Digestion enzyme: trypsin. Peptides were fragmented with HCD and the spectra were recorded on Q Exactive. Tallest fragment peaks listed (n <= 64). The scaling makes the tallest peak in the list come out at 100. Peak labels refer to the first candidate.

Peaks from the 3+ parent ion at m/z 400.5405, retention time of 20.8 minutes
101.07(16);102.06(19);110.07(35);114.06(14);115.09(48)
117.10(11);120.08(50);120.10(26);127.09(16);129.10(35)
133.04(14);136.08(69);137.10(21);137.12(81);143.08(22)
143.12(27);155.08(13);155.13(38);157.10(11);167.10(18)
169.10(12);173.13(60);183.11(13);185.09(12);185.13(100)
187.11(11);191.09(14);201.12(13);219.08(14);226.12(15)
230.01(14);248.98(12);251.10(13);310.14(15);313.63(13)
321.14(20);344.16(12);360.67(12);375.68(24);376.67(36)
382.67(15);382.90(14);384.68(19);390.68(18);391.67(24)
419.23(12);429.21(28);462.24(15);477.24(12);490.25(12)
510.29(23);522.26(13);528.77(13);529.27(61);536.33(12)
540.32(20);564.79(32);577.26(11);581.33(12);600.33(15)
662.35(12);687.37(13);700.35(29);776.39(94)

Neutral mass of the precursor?
The expression (m/z − 1.00728) × 3 evaluates to 1198.600 Da.

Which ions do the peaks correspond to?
{"a2": 115.09, "imm. Y": 136.08, "b2": 143.08, "y1": 185.13, "b4": 344.16, "y3": 462.24, "y7-NH3++": 477.24, "y8++": 529.27, "y9++": 564.79, "y4": 577.26}

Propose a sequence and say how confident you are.
AASNLR[Label:13C(6)15N(4)]DNYR[Label:13C(6)15N(4)] (confident)

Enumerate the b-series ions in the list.
b2 and b4.

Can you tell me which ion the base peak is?
m/z 185.13 represents y1, namely the last residue (R), charge 1+.

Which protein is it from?
Protein disulfide-isomerase A3 (PDIA3, P30101, Homo sapiens), residues 174 to 183.